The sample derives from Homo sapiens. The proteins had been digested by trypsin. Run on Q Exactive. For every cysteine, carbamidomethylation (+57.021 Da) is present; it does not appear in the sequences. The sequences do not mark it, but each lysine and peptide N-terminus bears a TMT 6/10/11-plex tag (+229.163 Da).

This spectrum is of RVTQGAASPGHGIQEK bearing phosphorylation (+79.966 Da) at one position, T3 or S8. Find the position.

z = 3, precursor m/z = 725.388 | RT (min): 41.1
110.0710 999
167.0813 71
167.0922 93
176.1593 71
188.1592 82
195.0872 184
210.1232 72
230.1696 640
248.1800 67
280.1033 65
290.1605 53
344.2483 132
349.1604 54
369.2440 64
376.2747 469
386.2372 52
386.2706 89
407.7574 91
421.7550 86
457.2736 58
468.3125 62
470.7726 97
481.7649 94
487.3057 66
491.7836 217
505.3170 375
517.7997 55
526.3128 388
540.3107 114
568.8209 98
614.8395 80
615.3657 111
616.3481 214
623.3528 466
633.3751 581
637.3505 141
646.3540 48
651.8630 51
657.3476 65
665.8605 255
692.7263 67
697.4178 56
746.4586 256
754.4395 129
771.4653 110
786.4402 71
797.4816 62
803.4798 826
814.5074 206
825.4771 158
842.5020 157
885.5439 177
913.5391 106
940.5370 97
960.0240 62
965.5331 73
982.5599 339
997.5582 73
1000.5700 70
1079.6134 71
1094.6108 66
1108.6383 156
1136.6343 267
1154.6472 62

Localized to S8: RVTQGAAS[Phospho]PGHGIQEK. There is a fit between b5+ at 771.4653, b6+ at 842.5020 and b7+ at 913.5391 and S8, and none between b5+ at 771.4653, b6+ at 842.5020 and b7+ at 913.5391 and T3.

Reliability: 0.99
Fragment assignments: imm. H = 110.0710, y5+ = 803.4798, tag ion = 230.1696, y3+ = 633.3751, y1+ = 376.2747, y2+ = 505.3170, b8-H3PO4+ = 982.5599, b10-H3PO4+ = 1136.6343, y4+ = 746.4586, b12-H3PO4++ = 665.8605, b8-H3PO4++ = 491.7836, y3-NH3+ = 616.3481, a6+ = 814.5074, internal GH = 195.0872, a7+ = 885.5439, b6-NH3+ = 825.4771, b6+ = 842.5020, b11-H3PO4++ = 637.3505, b5-NH3+ = 754.4395, b9-H3PO4++ = 540.3107, y3-H2O+ = 615.3657, b5+ = 771.4653, b7+ = 913.5391, b10-H3PO4++ = 568.8209, y6+ = 940.5370, y6++ = 470.7726, internal GH-CO = 167.0922, b1+ = 386.2706, b6++ = 421.7550, y7+ = 997.5582, b9-H3PO4+ = 1079.6134, parent-H3PO4+++ = 692.7263, y2-H2O+ = 487.3057, y8+ = 1094.6108, b2-NH3+ = 468.3125, b7++ = 457.2736, b4-NH3+ = 697.4178, internal PGHG = 349.1604, b5++ = 386.2372